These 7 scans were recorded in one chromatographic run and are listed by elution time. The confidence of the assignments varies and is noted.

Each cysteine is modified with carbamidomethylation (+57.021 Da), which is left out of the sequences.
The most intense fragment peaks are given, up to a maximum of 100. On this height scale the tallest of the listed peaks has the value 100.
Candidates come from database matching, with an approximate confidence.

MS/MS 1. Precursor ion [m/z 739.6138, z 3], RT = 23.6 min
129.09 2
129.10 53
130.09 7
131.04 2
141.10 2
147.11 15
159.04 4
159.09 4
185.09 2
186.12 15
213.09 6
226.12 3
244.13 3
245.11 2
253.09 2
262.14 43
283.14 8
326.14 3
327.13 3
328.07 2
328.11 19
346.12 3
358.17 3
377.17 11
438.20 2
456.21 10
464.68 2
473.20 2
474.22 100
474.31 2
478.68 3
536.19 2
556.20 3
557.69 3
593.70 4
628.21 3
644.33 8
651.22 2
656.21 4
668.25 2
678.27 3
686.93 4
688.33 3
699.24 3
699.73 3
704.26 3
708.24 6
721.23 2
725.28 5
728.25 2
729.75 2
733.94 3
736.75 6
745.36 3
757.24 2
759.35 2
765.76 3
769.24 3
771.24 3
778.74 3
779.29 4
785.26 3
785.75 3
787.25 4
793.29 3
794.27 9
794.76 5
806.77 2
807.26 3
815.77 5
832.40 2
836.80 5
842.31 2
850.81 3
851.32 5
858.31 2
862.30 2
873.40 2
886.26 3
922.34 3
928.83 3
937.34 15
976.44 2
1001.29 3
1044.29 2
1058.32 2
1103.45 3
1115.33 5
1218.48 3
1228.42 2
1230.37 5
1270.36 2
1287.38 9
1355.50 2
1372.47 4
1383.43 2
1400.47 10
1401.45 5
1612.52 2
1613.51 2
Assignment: [Carbamyl]-DGKGDACDHDDDNDGIPDDK
Match probability: 85%
Elemental formula: C84H125N27O42S | Bonds covered: 14 of 19 | Protein: Thrombospondin-1 (THBS1, P07996) | Species: Homo sapiens
Ion assignments: 129.10 -> y1-H2O+ | 130.09 -> y1-NH3+ | 131.04 -> a1+ | 147.11 -> y1+ | 159.04 -> b1+ | 185.09 -> internal-PD-CO | 186.12 -> internal-GK | 213.09 -> internal-PD | 244.13 -> y2-H2O+ | 245.11 -> y2-NH3+ | 253.09 -> internal-DH | 262.14 -> y2+ | 326.14 -> b3-H2O+ | 327.13 -> b3-NH3+ | 328.11 -> internal-PDD | 358.17 -> internal-GKGD | 377.17 -> y3+ | 456.21 -> y4-H2O+ | 474.22 -> y4+ | 557.69 -> b10++ | 644.33 -> y6+ | 678.27 -> y12++ | 686.93 -> y19+++ | 721.23 -> b13-NH3++ | 729.75 -> b13++ | 733.94 -> precursor-NH3+++ | 759.35 -> y7+ | 778.74 -> b14-NH3++ | 787.25 -> b14++ | 806.77 -> b15-H2O++ | 807.26 -> b15-NH3++ | 815.77 -> b15++ | 842.31 -> y15-H2O++ | 851.32 -> y15++ | 862.30 -> b8+ | 873.40 -> y8+ | 928.83 -> y17-NH3++ | 937.34 -> y17++ | 1103.45 -> y10+ | 1218.48 -> y11+ | 1612.52 -> b15-H2O+ | 1613.51 -> b15-NH3+

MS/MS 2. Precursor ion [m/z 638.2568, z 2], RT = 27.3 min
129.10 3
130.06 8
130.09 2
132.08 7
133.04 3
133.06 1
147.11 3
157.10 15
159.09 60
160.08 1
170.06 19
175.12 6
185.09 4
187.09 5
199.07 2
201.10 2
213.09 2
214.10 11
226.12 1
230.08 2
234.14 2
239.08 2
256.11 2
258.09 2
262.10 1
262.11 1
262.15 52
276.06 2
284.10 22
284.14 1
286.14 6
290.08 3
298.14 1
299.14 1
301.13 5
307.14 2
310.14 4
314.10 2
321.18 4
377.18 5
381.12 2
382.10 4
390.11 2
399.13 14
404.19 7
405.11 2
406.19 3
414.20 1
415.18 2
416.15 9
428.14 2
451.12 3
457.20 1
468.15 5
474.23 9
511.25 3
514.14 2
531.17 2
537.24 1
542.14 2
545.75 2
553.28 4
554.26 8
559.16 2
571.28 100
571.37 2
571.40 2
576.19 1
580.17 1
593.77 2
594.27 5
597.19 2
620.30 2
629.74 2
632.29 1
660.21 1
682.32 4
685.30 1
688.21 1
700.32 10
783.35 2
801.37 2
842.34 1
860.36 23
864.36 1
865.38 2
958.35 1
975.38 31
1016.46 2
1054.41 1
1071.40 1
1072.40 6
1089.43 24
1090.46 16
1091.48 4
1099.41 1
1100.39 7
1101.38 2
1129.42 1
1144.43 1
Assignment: WNDCEPPDSR
Match probability: 99%
Elemental formula: C52H74N16O20S | Bonds covered: 9 of 9 | Protein: Histidine-rich glycoprotein (HRG, P04196) | Species: Homo sapiens
Ion assignments: 133.04 -> Imm-C(cam) | 159.09 -> Imm-W | 175.12 -> y1+ | 185.09 -> internal-PD-CO | 213.09 -> internal-PD | 230.08 -> internal-ND | 262.15 -> y2+ | 276.06 -> internal-DC | 284.10 -> b2-NH3+ | 286.14 -> y5++ | 290.08 -> internal-CE | 301.13 -> b2+ | 310.14 -> internal-PPD | 377.18 -> y3+ | 390.11 -> internal-NDC | 399.13 -> b3-NH3+ | 405.11 -> internal-DCE | 416.15 -> b3+ | 457.20 -> y4-NH3+ | 474.23 -> y4+ | 553.28 -> y5-H2O+ | 554.26 -> y5-NH3+ | 559.16 -> b4-NH3+ | 571.28 -> y5+ | 576.19 -> b4+ | 629.74 -> precursor-NH3++ | 682.32 -> y6-H2O+ | 688.21 -> b5-NH3+ | 700.32 -> y6+ | 842.34 -> y7-H2O+ | 860.36 -> y7+ | 958.35 -> y8-NH3+ | 975.38 -> y8+ | 1071.40 -> y9-H2O+ | 1072.40 -> y9-NH3+ | 1089.43 -> y9+

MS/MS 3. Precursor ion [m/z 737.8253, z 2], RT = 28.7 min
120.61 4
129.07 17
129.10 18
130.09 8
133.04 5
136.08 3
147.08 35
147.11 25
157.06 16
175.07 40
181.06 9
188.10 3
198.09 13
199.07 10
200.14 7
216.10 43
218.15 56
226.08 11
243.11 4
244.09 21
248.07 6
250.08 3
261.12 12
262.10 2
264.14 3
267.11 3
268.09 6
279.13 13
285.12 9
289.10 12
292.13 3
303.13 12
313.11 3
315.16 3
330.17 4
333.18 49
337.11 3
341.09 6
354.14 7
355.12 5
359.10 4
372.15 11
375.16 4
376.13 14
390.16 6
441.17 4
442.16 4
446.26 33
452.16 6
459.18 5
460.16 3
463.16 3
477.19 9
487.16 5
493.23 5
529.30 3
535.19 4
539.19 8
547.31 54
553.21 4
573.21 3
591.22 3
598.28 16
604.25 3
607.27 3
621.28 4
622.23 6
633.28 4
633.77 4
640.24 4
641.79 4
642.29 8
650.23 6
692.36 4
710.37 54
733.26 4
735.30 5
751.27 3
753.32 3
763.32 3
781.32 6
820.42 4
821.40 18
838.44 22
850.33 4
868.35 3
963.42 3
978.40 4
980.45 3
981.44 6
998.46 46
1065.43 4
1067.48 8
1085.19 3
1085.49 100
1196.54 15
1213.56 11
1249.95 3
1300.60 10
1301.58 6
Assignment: SSSQSCQYTLDAK
Match probability: 99%
Elemental formula: C59H95N17O25S | Bonds covered: 11 of 12 | Protein: Apolipoprotein B-100 (APOB, P04114) | Species: Homo sapiens
Ion assignments: 129.10 -> y1-H2O+ | 130.09 -> y1-NH3+ | 133.04 -> Imm-C(cam) | 136.08 -> Imm-Y | 147.08 -> a2+ | 147.11 -> y1+ | 157.06 -> b2-H2O+ | 175.07 -> b2+ | 188.10 -> internal-SQ-CO | 198.09 -> internal-SQ-H2O | 200.14 -> y2-H2O+ | 216.10 -> internal-SQ | 218.15 -> y2+ | 244.09 -> b3-H2O+ | 248.07 -> internal-SC | 262.10 -> b3+ | 285.12 -> internal-SSQ-H2O | 289.10 -> internal-CQ | 292.13 -> internal-QY | 303.13 -> internal-SSQ | 315.16 -> y3-H2O+ | 330.17 -> internal-TLD | 333.18 -> y3+ | 372.15 -> b4-H2O+ | 376.13 -> internal-QSC | 390.16 -> b4+ | 446.26 -> y4+ | 452.16 -> internal-CQY | 459.18 -> b5-H2O+ | 460.16 -> b5-NH3+ | 463.16 -> internal-SQSC | 477.19 -> b5+ | 493.23 -> internal-YTLD | 529.30 -> y5-H2O+ | 539.19 -> internal-SCQY | 547.31 -> y5+ | 553.21 -> internal-CQYT | 598.28 -> y10-H2O++ | 607.27 -> y10++ | 641.79 -> y11-H2O++ | 642.29 -> y11-NH3++ | 692.36 -> y6-H2O+ | 710.37 -> y6+ | 820.42 -> y7-H2O+ | 821.40 -> y7-NH3+ | 838.44 -> y7+ | 980.45 -> y8-H2O+ | 981.44 -> y8-NH3+ | 998.46 -> y8+ | 1067.48 -> y9-H2O+ | 1085.49 -> y9+ | 1196.54 -> y10-NH3+ | 1213.56 -> y10+ | 1300.60 -> y11+

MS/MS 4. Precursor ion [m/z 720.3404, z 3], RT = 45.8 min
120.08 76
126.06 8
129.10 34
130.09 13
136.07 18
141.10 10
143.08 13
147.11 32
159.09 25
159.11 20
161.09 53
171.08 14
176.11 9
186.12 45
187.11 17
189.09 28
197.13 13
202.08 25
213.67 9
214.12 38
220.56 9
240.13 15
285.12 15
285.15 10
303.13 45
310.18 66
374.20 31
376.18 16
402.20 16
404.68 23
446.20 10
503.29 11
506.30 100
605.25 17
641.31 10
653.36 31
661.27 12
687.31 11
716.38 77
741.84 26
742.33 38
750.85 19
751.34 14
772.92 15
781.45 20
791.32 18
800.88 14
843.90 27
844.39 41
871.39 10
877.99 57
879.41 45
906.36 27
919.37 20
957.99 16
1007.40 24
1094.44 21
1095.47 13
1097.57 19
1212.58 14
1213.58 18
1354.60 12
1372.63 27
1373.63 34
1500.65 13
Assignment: TSNVASVQCDNSDKFPVYK
Match probability: 99%
Elemental formula: C92H143N25O33S | Bonds covered: 13 of 18 | Protein: Platelet glycoprotein Ib alpha chain (GP1BA, P07359) | Species: Homo sapiens
Ion assignments: 120.08 -> Imm-F | 129.10 -> y1-H2O+ | 130.09 -> y1-NH3+ | 136.07 -> Imm-Y | 147.11 -> y1+ | 159.11 -> internal-SV-CO | 161.09 -> a2+ | 171.08 -> b2-H2O+ | 186.12 -> internal-NV-CO | 187.11 -> internal-SV | 189.09 -> b2+ | 197.13 -> internal-PV | 202.08 -> internal-SN | 214.12 -> internal-NV | 285.12 -> b3-H2O+ | 285.15 -> internal-NVA | 303.13 -> b3+ | 310.18 -> y2+ | 374.20 -> a4+ | 402.20 -> b4+ | 506.30 -> y4+ | 641.31 -> b7-H2O+ | 653.36 -> y5+ | 741.84 -> y12-H2O++ | 742.33 -> y12-NH3++ | 750.85 -> y12++ | 781.45 -> y6+ | 843.90 -> y14++ | 879.41 -> y15++ | 1097.57 -> y9+ | 1212.58 -> y10+ | 1213.58 -> y10+ iso1 | 1354.60 -> y11-H2O+ | 1372.63 -> y11+ | 1373.63 -> y11+ iso1

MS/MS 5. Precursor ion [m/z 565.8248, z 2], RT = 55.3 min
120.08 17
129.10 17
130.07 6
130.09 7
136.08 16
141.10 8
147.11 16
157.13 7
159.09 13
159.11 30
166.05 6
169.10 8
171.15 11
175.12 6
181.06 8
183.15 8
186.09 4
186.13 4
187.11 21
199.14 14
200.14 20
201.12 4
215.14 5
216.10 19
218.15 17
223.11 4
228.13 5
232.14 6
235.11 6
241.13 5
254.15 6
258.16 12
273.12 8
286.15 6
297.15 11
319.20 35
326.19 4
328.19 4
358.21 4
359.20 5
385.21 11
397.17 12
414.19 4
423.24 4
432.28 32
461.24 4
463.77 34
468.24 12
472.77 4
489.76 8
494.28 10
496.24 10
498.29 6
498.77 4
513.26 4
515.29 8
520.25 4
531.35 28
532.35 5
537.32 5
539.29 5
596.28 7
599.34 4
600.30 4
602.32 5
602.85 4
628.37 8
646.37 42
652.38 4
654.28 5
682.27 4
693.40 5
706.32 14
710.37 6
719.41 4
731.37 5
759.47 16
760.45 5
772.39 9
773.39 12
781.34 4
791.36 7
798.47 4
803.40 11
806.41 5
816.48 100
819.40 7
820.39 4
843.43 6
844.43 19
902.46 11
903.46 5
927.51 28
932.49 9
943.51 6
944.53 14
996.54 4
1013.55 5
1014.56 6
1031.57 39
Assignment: VSQGLDVLTAK
Match probability: 99%
Elemental formula: C49H87N13O17 | Bonds covered: 9 of 10 | Protein: Vinculin (VCL, P18206) | Species: Homo sapiens
Ion assignments: 129.10 -> y1-H2O+ | 130.09 -> y1-NH3+ | 147.11 -> y1+ | 159.11 -> a2+ | 169.10 -> b2-H2O+ | 186.09 -> internal-QG | 187.11 -> b2+ | 200.14 -> y2-H2O+ | 201.12 -> y2-NH3+ | 215.14 -> internal-LT | 216.10 -> internal-SQ | 218.15 -> y2+ | 273.12 -> internal-SQG | 297.15 -> b3-H2O+ | 319.20 -> y3+ | 328.19 -> internal-LDV | 385.21 -> internal-GLDV | 432.28 -> y4+ | 463.77 -> y9-H2O++ | 468.24 -> b5-NH3+ | 472.77 -> y9++ | 531.35 -> y5+ | 600.30 -> b6+ | 628.37 -> y6-H2O+ | 646.37 -> y6+ | 798.47 -> y8-H2O+ | 816.48 -> y8+ | 927.51 -> y9-NH3+ | 944.53 -> y9+ | 1031.57 -> y10+

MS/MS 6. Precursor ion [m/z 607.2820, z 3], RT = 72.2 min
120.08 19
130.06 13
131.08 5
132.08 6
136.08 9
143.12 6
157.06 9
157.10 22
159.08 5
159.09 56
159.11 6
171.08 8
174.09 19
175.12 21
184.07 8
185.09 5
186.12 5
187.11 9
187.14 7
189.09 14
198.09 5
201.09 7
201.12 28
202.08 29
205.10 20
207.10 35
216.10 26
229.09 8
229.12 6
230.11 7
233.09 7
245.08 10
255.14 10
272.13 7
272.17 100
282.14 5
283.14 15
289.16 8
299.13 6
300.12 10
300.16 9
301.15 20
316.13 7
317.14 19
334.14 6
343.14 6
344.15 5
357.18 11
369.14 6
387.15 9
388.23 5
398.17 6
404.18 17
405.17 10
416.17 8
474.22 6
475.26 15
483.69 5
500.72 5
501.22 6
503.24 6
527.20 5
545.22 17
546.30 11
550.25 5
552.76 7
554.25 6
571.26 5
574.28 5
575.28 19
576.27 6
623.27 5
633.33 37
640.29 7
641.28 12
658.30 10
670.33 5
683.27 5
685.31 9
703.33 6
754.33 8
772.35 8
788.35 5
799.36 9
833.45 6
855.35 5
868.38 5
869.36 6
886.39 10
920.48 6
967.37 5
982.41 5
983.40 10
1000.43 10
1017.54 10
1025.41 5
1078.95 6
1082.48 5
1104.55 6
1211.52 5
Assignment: NSVDELNNNVEAVSQTS
Match probability: 99%
Elemental formula: C72H118N22O33 | Bonds covered: 9 of 16 | Protein: Fibrinogen beta chain (FGB, P02675) | Species: Homo sapiens
Ion assignments: 174.09 -> a2+ | 184.07 -> b2-H2O+ | 189.09 -> y2-H2O+ | 202.08 -> b2+ | 207.10 -> y2+ | 282.14 -> internal-VEA-H2O | 283.14 -> b3-H2O+ | 300.16 -> internal-VEA | 301.15 -> b3+ | 317.14 -> y3-H2O+ | 343.14 -> internal-NNN | 344.15 -> internal-VDE | 357.18 -> internal-ELN | 398.17 -> b4-H2O+ | 404.18 -> y4-H2O+ | 405.17 -> y4-NH3+ | 416.17 -> b4+ | 503.24 -> y5-H2O+ | 527.20 -> b5-H2O+ | 545.22 -> b5+ | 574.28 -> y6-H2O+ | 640.29 -> b6-H2O+ | 641.28 -> b6-NH3+ | 658.30 -> b6+ | 703.33 -> y7-H2O+ | 754.33 -> b7-H2O+ | 772.35 -> b7+ | 868.38 -> b8-H2O+ | 869.36 -> b8-NH3+ | 886.39 -> b8+ | 982.41 -> b9-H2O+ | 983.40 -> b9-NH3+ | 1000.43 -> b9+ | 1082.48 -> b10-NH3+ | 1211.52 -> b11-NH3+

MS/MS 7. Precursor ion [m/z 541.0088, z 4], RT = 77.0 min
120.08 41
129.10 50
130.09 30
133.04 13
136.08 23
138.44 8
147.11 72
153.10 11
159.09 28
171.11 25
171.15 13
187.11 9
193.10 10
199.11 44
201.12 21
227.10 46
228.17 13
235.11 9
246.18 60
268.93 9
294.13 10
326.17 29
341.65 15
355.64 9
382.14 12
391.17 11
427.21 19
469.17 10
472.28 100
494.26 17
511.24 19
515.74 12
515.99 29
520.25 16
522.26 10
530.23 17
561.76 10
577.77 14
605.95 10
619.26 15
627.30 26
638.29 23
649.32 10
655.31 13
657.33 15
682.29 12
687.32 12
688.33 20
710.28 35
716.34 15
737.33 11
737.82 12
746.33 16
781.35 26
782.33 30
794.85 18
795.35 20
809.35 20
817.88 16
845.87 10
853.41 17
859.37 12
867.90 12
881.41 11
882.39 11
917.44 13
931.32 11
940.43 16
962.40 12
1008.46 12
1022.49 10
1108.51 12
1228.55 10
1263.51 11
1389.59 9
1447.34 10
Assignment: no peptide assigned

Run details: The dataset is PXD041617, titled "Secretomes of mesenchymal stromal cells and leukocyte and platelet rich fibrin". Organism(s): Homo sapiens. The study compares the secreted proteome of human bone marrow mesenchymal stromal cells with that of leukocyte- and platelet-rich fibrin, an established growth-factor therapy, in the context of wound healing and regeneration. Conditioned media from three donors per group were analysed by label-free quantitative proteomics, with an additional pooled sample per group. Protein digestion was performed with trypsin. Data were collected with HCD fragmentation on LTQ Orbitrap Elite.